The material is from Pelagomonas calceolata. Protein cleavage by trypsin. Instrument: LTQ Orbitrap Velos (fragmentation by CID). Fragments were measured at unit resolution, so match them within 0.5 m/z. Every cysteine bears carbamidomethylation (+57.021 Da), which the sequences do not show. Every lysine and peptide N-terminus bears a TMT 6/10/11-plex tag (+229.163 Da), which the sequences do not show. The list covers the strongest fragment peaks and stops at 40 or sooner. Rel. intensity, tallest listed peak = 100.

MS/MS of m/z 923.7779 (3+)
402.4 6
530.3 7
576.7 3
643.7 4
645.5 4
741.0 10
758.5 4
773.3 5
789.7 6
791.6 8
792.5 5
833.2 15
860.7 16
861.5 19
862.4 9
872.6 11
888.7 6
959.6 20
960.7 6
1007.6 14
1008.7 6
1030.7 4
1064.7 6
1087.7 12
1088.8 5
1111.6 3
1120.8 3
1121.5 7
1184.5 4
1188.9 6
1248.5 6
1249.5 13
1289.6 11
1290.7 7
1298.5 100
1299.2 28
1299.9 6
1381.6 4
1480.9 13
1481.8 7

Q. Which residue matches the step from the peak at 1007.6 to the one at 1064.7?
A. The residue matching the gap of 57.1 is glycine (G), residue mass 57.0.

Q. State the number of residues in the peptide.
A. It has 24 residues.

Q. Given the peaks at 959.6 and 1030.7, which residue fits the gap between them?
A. Observed difference: 71.1. Matching residue: alanine (A). Residue mass: 71.0.

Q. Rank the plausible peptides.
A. VAEEMAFGSDDVTTGASNDLQQVR (confidence 99%)

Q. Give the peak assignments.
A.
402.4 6 y3
530.3 7 y4
576.7 3 n/a
643.7 4 y5
645.5 4 y12^2+
741.0 10 b12^2+
758.5 4 y6
773.3 5 n/a
789.7 6 b5
791.6 8 b13^2+
792.5 5 n/a
833.2 15 b14-H2O^2+
860.7 16 b6
861.5 19 b15-H2O^2+
862.4 9 n/a
872.6 11 y7
888.7 6 n/a
959.6 20 y8
960.7 6 y8 13C
1007.6 14 b7
1008.7 6 b7 13C
1030.7 4 y9
1064.7 6 b8
1087.7 12 y10
1088.8 5 y10 13C
1111.6 3 b20-H2O^2+
1120.8 3 b20^2+
1121.5 7 y21^2+
1184.5 4 b21^2+
1188.9 6 y11
1248.5 6 n/a
1249.5 13 n/a
1289.6 11 y12
1290.7 7 y12 13C
1298.5 100 b23^2+
1299.2 28 n/a
1299.9 6 n/a
1381.6 4 b11
1480.9 13 b12
1481.8 7 b12 13C

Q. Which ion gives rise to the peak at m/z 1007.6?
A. m/z 1007.6 is b7: the first 7 residues (VAEEMAF), charge 1+.

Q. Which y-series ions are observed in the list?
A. y3, y4, y5, y6, y7, y8, y9, y10, y11, y12 and y21.

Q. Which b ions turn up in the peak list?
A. b5, b6, b7, b8, b11, b12, b13, b20, b21 and b23.

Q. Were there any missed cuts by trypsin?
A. No site was missed.